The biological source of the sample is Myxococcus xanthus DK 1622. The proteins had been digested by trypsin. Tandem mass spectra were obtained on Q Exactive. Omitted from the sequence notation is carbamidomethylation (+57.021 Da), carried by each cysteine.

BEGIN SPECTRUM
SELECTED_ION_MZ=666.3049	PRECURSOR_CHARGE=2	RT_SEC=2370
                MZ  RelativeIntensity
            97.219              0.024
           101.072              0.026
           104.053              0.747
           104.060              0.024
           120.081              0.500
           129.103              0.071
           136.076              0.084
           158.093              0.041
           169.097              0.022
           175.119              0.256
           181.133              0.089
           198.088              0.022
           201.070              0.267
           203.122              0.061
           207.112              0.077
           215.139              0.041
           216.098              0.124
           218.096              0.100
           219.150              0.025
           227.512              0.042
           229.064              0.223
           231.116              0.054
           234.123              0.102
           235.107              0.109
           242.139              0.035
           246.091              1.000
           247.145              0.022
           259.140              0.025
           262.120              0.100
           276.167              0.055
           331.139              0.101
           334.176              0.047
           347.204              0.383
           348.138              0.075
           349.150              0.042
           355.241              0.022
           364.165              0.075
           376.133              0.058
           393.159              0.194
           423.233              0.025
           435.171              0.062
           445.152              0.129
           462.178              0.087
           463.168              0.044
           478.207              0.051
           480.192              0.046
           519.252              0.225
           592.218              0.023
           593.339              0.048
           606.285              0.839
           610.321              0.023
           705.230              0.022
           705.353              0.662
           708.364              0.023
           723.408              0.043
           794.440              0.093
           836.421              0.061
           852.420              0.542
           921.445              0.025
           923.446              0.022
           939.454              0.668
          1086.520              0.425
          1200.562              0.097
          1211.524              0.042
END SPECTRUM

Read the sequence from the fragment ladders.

The precursor's neutral mass is 1330.595 Da, given m/z 666.3049 and charge 2+.

y series, read from the C-terminus, beginning at water plus a proton (19.018):
y1 175.119: +156.101 = R
y2 276.167: +101.048 = T
y3 347.204: +71.037 = A
y5 519.252: +172.048 = a gap that could be D + G
y6 606.285: +87.033 = S
y7 705.353: +99.068 = V
y8 852.420: +147.067 = F
y9 939.454: +87.034 = S
y10 1086.520: +147.066 = F
y11 1200.562: +114.042 = N
The gap from the last y ion to the whole peptide (MH+) is 131.04, which corresponds to M

b series, reading in from the N-terminus, initial value a proton (1.007):
b2 246.091: +245.084 = a gap that could be M + N
b3 393.159: +147.068 = F
b4 480.192: +87.033 = S

Reading, N- to C-terminus: MNFSFVS(172.048 Da)ATR (unresolved stretches are given as masses).

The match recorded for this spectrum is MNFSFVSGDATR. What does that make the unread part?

GD accounts for the 172.048 gap (calc. 172.048).
Its calculated mass is 1330.598 Da, and the precursor gives 1330.595.

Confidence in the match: very strong, 99%
Fragment matches: 104.053 (imm. M) | 120.081 (imm. F) | 158.093 (y1-NH3) | 175.119 (y1) | 207.112 (internal FS-CO) | 218.096 (a2) | 219.150 (internal FV-CO) | 229.064 (b2-NH3) | 234.123 (internal NF-CO) | 235.107 (internal FS) | 246.091 (b2) | 247.145 (internal FV) | 259.140 (y2-NH3) | 262.120 (internal NF) | 276.167 (y2) | 331.139 (internal NFS-H2O) | 334.176 (internal SFV) | 347.204 (y3) | 349.150 (internal NFS) | 376.133 (b3-NH3) | 393.159 (b3) | 462.178 (b4-H2O) | 463.168 (b4-NH3) | 480.192 (b4) | 519.252 (y5) | 606.285 (y6) | 705.353 (y7) | 852.420 (y8) | 921.445 (y9-H2O) | 939.454 (y9) | 1086.520 (y10) | 1200.562 (y11)